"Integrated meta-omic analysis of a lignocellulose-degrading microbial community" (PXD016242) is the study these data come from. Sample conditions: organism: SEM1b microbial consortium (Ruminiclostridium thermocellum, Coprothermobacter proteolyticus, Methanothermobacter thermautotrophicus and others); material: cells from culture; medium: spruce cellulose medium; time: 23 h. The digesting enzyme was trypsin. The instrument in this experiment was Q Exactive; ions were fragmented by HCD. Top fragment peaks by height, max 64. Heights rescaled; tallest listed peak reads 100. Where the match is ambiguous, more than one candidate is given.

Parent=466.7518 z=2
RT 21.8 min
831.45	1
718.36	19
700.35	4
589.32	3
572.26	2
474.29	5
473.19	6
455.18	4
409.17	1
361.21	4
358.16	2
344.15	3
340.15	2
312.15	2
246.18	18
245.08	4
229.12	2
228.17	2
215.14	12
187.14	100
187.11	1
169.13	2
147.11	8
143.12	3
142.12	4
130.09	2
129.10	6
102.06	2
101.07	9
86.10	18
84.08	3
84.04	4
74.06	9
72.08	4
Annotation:
147.11 → y1 +K
246.18 → y2 +V
361.21 → y3 +D
474.29 → y4 +I
589.32 → y5 +D
718.36 → y6 +E
831.45 → y7 +I
215.14 → b2 +TI
129.10 → y1-H2O
130.09 → y1-NH3
228.17 → y2-H2O
700.35 → y6-H2O
74.06 → a1
187.14 → a2
229.12 → internal DI
245.08 → internal ED
340.15 → internal IED-H2O
344.15 → internal DID
358.16 → internal IED
473.19 → internal EDID
72.08 → imm V
84.04 → imm E-H2O
84.08 → imm K-NH3
86.10 → imm L/I
102.06 → imm E
Top candidate: TIEDIDVK
Certainty: confident
Next best: none
Mods: none
Calculated monoisotopic mass: 931.4862 Da
Precursor mass error: +3.0 ppm
Neutral mass: 931.489 Da